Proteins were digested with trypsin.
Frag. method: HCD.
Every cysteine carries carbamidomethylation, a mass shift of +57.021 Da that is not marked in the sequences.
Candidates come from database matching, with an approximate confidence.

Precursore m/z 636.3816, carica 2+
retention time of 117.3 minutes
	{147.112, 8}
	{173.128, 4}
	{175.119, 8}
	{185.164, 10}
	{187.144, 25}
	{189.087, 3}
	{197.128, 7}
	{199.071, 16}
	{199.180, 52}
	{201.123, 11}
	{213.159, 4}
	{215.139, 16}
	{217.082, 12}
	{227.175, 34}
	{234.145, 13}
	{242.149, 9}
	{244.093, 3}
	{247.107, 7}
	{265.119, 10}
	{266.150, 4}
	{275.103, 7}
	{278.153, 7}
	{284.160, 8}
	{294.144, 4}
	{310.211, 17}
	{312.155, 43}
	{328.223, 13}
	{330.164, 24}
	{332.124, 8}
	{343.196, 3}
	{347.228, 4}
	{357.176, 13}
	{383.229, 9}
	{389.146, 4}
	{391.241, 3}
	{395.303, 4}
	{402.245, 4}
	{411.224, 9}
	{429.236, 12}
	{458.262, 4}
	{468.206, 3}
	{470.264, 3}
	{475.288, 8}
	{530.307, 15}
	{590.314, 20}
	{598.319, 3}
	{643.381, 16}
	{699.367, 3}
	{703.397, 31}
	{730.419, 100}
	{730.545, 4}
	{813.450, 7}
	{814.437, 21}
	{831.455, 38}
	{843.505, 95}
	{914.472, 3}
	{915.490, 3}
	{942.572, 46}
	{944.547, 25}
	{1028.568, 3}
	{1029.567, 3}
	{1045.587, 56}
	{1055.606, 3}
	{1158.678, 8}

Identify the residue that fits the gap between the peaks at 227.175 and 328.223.
Observed 101.048, residue mass 101.048, matched to threonine (T).

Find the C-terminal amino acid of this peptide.
K, lysine.

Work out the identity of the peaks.
147.112 -> y1; 199.180 -> a2; 227.175 -> b2; 234.145 -> y2; 310.211 -> b3-H2O; 328.223 -> b3; 343.196 -> y6-H2O²⁺; 347.228 -> y3; 357.176 -> int(QLD); 458.262 -> y4-NH3; 475.288 -> y4; 590.314 -> y5; 703.397 -> y6; 813.450 -> y7-H2O; 814.437 -> y7-NH3; 831.455 -> y7; 944.547 -> y8; 1028.568 -> y9-NH3; 1029.567 -> y9-NH3 13C; 1045.587 -> y9; 1158.678 -> y10

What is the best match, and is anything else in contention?
  ILTLQLDQLSK (99%)
Probable second peptide in the scan: ESIVISLQNLR (2+), giving 175.119 -> y1; 217.082 -> b2; 330.164 -> b3; 402.245 -> y3; 429.236 -> b4; 530.307 -> y4; 730.419 -> y6; 843.505 -> y7; 942.572 -> y8